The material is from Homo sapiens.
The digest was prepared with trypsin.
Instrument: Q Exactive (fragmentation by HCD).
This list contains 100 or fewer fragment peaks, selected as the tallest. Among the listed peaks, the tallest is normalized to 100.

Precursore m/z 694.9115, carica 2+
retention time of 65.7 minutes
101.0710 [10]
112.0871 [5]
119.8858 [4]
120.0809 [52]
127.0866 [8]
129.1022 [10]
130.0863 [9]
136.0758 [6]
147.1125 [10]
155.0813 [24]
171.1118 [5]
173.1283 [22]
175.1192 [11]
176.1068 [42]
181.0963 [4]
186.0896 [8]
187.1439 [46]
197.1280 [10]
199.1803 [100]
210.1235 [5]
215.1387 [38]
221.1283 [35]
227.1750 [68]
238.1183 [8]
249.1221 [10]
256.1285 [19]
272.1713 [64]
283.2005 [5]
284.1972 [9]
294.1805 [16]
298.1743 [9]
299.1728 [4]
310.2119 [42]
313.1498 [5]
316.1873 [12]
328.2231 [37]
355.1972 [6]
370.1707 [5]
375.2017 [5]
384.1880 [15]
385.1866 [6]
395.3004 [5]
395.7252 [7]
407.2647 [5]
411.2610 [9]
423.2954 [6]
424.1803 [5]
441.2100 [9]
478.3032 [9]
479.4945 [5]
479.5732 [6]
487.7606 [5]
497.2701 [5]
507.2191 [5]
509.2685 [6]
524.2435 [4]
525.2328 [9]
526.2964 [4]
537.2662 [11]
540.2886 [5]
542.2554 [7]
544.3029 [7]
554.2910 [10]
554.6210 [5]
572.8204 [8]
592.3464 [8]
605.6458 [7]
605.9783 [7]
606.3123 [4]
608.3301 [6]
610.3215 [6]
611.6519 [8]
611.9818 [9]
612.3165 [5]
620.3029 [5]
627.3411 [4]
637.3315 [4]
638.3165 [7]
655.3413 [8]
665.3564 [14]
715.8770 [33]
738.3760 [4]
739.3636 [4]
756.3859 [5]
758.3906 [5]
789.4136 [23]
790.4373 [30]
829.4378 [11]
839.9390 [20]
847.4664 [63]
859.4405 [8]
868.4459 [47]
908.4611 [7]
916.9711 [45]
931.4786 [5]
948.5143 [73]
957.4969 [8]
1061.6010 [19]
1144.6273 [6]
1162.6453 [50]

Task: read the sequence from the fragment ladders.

The precursor ion at m/z 694.9115 carries charge 2+, so its neutral mass is 1387.808 Da.

Stepping through the y ions from the C-terminus, beginning from water plus a proton (19.018):
y1 147.1125: +128.0947 = K
y2 294.1805: +147.0680 = F
y3 407.2647: +113.0842 = L/I
y4 478.3032: +71.0385 = A
y5 592.3464: +114.0432 = N
y7 790.4373: +198.0909 = a gap (could be P + T, in either order)
y8 847.4664: +57.0291 = G
y9 948.5143: +101.0479 = T
y10 1061.6010: +113.0867 = L/I
y11 1162.6453: +101.0443 = T
From the last y ion to the whole peptide (MH+): 226.17 = a gap consistent with L/I + L/I

b series (read from the N-terminus; start 1.007, a proton):
b2 227.1750: +226.1677 = a gap consistent with L/I + L/I
b3 328.2231: +101.0481 = T

The steps fix <gap 226.1677>TLTG<gap 198.0909>NALFK, where a mass stands for residues that they leave open. I and L are not distinguished.

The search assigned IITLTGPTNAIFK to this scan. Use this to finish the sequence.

The gap of 226.1677 is II, calculated 226.168.
The gap of 198.0909 is PT, calculated 198.100.
Whole peptide: calculated 1387.808 Da, measured 1387.808.

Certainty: very high
Labelled peaks:
- imm(F), 120.0809
- internal GP-CO, 127.0866
- y1-H2O, 129.1022
- y1-NH3, 130.0863
- y1, 147.1125
- internal GP, 155.0813
- internal IT-CO, 187.1439
- internal IT-H2O, 197.1280
- a2, 199.1803
- internal IT, 215.1387
- b2, 227.1750
- internal TGP-H2O, 238.1183
- internal TGP, 256.1285
- y2, 294.1805
- internal TLT-H2O, 298.1743
- internal NAI, 299.1728
- b3-H2O, 310.2119
- internal PTN, 313.1498
- internal TLT, 316.1873
- b3, 328.2231
- internal GPTN, 370.1707
- internal PTNA, 384.1880
- y7^2, 395.7252
- y3, 407.2647
- b4-H2O, 423.2954
- y4, 478.3032
- internal PTNAI, 497.2701
- y11-H2O^2, 572.8204
- y5, 592.3464
- y7, 790.4373
- y8, 847.4664
- y9-NH3, 931.4786
- y9, 948.5143
- y10, 1061.6010
- y11-H2O, 1144.6273
- y11, 1162.6453